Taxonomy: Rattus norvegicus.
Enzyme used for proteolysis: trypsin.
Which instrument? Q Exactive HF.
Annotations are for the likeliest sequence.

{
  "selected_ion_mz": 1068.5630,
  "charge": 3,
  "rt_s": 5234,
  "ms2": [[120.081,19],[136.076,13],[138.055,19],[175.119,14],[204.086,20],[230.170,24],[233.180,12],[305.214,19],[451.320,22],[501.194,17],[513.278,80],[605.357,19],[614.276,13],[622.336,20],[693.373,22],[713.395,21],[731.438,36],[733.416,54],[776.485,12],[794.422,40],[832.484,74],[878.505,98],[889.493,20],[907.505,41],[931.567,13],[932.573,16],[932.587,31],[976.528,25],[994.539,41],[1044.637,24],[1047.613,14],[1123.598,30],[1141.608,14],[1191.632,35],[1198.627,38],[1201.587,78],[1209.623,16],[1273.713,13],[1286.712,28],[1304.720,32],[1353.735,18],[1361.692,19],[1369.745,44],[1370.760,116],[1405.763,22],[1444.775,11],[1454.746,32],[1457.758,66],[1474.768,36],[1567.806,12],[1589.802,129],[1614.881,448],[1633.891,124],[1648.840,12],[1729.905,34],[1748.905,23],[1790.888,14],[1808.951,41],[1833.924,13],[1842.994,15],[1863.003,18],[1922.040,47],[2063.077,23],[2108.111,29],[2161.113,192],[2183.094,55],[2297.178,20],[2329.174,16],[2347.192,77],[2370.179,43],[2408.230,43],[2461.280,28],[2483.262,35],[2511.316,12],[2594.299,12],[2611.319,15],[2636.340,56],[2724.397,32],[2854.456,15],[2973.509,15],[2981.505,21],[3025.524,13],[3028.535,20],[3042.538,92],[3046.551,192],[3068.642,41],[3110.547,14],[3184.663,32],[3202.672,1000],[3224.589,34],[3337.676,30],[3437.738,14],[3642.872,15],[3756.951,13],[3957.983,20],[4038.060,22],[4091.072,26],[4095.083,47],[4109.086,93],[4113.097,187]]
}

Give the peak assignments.
* 451.320 = y1
* 776.485 = y4
* 932.587 = y5
* 1047.613 = y6
* 1273.713 = y8
* 1370.760 = y9
* 1614.881 = y11
* 1729.905 = y12
* 1842.994 = y13
* 2063.077 = y15
* 2297.178 = y17
* 2511.316 = y19
* 622.336 = b3
* 693.373 = b4
* 794.422 = b5
* 907.505 = b6
* 994.539 = b7
* 1141.608 = b8
* 1198.627 = b9
* 1361.692 = b10
* 1474.768 = b11
* 1589.802 = b12
* 1833.924 = b14
* 1353.735 = y9-17
* 889.493 = b6-18
* 976.528 = b7-18
* 1123.598 = b8-18
* 120.081 = imm. F
* 136.076 = imm. Y
* 305.214 = cleaved tag

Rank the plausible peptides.
[TMTpro]-STEATLSFGYLDPFPPEDRPEVK[TMTpro] - high, 99%

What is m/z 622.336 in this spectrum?
Assignment for m/z 622.336: b3, i.e. the first 3 residues (STE), charge 1+.

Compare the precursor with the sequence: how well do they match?
theoretical_mz=1068.5634; error=-0.4 ppm.